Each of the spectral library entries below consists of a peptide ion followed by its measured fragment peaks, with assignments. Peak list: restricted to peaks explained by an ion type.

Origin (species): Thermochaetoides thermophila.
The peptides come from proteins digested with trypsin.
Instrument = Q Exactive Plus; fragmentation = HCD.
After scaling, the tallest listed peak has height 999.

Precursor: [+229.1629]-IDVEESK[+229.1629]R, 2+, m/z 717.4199
[
175.118 [141] y1+
230.170 [352] cleaved tag
315.258 [86] a1+
343.254 [104] b1+
458.280 [316] b2+
488.783 [260] y6++
546.297 [25] y7++
557.351 [42] b3+
619.409 [117] y3+
686.390 [120] b4+
708.413 [285] precursor-H2O++
708.909 [999] precursor-NH3++
748.450 [114] y4+
815.434 [117] b5+
860.468 [26] y5-NH3+
877.497 [84] y5+
959.531 [29] y6-NH3+
976.560 [319] y6+
1074.557 [43] y7-NH3+
1091.586 [246] y7+
]
Match confidence: 99%